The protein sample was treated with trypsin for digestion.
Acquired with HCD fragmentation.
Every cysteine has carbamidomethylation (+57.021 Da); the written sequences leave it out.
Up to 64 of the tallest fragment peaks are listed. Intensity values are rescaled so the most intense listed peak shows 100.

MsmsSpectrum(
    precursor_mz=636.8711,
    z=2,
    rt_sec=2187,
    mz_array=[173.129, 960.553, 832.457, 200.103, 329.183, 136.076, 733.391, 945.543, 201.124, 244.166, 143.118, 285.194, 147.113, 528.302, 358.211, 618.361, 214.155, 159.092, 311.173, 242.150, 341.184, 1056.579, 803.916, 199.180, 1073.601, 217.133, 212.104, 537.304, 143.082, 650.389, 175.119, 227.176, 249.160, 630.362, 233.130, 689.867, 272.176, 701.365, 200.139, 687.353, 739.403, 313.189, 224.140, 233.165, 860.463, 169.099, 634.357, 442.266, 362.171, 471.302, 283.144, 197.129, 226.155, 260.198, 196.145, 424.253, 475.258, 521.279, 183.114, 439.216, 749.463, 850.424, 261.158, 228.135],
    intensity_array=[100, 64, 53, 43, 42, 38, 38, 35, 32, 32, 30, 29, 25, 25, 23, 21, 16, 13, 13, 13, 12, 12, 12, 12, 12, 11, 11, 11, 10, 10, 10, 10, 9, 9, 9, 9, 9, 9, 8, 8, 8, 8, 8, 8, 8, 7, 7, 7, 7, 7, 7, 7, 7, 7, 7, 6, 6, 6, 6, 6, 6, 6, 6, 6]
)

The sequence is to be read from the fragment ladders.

Precursor at m/z 636.8711 and 2+, hence neutral mass 1271.728 Da.

y ladder as read from the C-terminus, with water plus a proton (19.018) as the base:
y1 147.113: +128.095 = K
y2 260.198: +113.085 = L/I
y4 537.304: +277.106 = possibly N + Y (order not shown)
y5 650.389: +113.085 = L/I
y6 749.463: +99.074 = V
y8 960.553: +211.090 = possibly N + P (order not shown)
Delta (MH+ - last y): 312.18 = a gap, left open

b series, read from the N-terminus, beginning at a proton (1.007):
b2 143.082: +142.075 = perhaps A + A
b3 200.103: +57.021 = G
b4 313.189: +113.086 = L/I

Reading, N- to C-terminus: <142.075>GL<211.090>VL<277.106>LK (unresolved stretches are given as masses). I and L are not distinguished.

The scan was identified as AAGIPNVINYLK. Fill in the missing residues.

AA weighs 142.074, for the gap of 142.075.
PN weighs 211.096, for the gap of 211.090.
NY weighs 277.106, for the gap of 277.106.
Its calculated mass is 1271.724 Da, and the precursor gives 1271.728.

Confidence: 99%
Assigned peaks:
m/z 147.113: y1
m/z 260.198: y2
m/z 537.304: y4
m/z 650.389: y5
m/z 749.463: y6
m/z 960.553: y8
m/z 143.082: b2
m/z 200.103: b3
m/z 313.189: b4
m/z 285.194: a4
m/z 242.150: int. AGI
m/z 311.173: int. PNV
m/z 701.365: int. PNVINY
m/z 136.076: immonium Y